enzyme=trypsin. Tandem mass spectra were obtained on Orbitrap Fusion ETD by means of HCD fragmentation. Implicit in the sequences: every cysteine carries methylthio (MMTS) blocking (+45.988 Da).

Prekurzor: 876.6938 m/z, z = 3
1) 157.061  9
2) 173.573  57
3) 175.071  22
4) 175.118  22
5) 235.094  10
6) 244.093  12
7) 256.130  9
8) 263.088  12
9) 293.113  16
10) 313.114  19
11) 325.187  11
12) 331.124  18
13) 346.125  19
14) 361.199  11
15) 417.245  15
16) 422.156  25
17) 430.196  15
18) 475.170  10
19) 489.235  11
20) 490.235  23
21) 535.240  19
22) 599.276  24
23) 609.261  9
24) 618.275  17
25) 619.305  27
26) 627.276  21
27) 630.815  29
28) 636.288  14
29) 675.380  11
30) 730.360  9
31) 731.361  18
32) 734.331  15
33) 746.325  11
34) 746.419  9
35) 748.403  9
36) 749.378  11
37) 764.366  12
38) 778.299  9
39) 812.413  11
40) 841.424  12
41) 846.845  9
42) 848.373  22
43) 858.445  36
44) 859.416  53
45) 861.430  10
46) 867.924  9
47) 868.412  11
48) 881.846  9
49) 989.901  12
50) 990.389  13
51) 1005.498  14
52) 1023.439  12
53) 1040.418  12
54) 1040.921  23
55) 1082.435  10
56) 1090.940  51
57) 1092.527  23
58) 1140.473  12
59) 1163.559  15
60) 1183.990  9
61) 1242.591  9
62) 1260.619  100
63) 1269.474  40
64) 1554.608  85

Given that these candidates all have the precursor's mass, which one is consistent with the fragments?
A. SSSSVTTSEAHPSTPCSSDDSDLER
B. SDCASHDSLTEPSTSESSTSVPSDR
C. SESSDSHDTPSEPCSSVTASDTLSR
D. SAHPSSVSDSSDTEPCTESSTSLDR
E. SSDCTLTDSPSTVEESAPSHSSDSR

(A)

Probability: 99%
Identified fragments:
- y1, 175.118
- y3, 417.245
- y5, 619.305
- y6, 734.331
- y11, 1269.474
- y14, 1554.608
- y16²⁺, 881.846
- y18²⁺, 989.901
- y19²⁺, 1040.418
- y20²⁺, 1090.940
- y21²⁺, 1140.473
- y22²⁺, 1183.990
- b2, 175.071
- b17²⁺, 846.845
- y20-NH3²⁺, 1082.435
- b2-H2O, 157.061
- b3-H2O, 244.093
- b4-H2O, 331.124
- b5-H2O, 430.196
- y19²⁺ M+1, 1040.921